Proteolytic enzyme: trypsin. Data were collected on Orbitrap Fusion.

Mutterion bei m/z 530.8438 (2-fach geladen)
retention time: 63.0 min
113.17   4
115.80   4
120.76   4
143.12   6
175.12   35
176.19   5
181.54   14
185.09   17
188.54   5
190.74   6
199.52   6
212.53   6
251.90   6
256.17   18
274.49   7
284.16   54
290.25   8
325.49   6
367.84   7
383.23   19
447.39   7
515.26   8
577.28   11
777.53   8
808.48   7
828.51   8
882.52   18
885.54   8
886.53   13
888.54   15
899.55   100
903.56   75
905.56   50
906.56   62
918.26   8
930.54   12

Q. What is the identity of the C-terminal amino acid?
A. Residue: arginine (R).

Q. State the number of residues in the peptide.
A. 7 residues in total.

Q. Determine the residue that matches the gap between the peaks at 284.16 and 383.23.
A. Gap: 99.07 | Match: valine (V) | Residue mass: 99.07

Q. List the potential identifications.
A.
  [+42.0106]-AAVVAK[+304.2071]R [probable, 95%]

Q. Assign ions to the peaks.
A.
mz,ion
175.12,y1
185.09,b2
256.17,a3
284.16,b3
383.23,b4
777.53,y4

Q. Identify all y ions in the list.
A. y1 and y4.